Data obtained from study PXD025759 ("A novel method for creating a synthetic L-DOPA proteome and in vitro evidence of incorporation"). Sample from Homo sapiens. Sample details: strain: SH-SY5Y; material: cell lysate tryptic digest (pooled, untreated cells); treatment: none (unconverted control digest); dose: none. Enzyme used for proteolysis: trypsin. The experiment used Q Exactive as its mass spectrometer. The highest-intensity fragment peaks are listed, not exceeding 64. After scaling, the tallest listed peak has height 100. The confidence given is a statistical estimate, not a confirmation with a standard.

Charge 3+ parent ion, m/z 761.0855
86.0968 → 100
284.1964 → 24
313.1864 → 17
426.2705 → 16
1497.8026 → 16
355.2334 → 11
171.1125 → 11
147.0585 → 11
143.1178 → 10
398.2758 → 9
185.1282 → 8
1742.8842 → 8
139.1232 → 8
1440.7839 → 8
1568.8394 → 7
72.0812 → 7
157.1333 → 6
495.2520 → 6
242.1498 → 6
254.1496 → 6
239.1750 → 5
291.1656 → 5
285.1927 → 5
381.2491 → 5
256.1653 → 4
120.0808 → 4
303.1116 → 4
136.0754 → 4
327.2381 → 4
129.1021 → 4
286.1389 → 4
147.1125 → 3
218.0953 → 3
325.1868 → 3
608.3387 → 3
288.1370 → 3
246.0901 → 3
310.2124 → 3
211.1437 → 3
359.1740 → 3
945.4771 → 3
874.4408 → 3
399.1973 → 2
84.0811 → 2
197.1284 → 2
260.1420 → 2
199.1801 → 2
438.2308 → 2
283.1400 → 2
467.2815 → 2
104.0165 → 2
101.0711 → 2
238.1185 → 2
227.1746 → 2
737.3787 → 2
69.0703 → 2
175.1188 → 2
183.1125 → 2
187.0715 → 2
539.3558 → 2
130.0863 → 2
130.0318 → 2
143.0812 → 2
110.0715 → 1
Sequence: GLIAAIC[Propionamide]AGPTALLAHEIGFGSK
Estimated confidence: almost certain, 99%
Alternative assignments: none
Modifications: propionamide on C7
Elemental formula: C103H169N27O29S
Calculated monoisotopic mass: 2280.2300 Da
Mass error: +2.0 ppm
Explained intensity: 74%
Bonds covered: 16 of 22
Source protein: Parkinson disease protein 7 (PARK7, Q99497)
Organism: Homo sapiens
Order not shown by the fragments: G1-L2, P10-L14, G21-S22
Annotated peaks:
147.1125  y1 +K
291.1656  y3 +GS
438.2308  y4 +F
495.2520  y5 +G
608.3387  y6 +I
737.3787  y7 +E
874.4408  y8 +H
945.4771  y9 +A
1440.7839  y14
1497.8026  y15 +G
1568.8394  y16 +A
1742.8842  y17 +C[Propionamide]
171.1125  b2 +GL
284.1964  b3 +I
355.2334  b4 +A
426.2705  b5 +A
539.3558  b6 +I
129.1021  y1-H2O
130.0863  y1-NH3
143.1178  a2
327.2381  a4
398.2758  a5
143.0812  internal AA
157.1333  internal IA-CO
185.1282  internal IA
199.1801  internal LI-CO
218.0953  internal C[Propionamide]A-CO
227.1746  internal LI
246.0901  internal C[Propionamide]A
256.1653  internal IAA
260.1420  internal IC[Propionamide]-CO
288.1370  internal IC[Propionamide]
303.1116  internal C[Propionamide]AG
359.1740  internal AIC[Propionamide]
84.0811  immonium K-NH3
86.0968  immonium L/I
110.0715  immonium H
120.0808  immonium F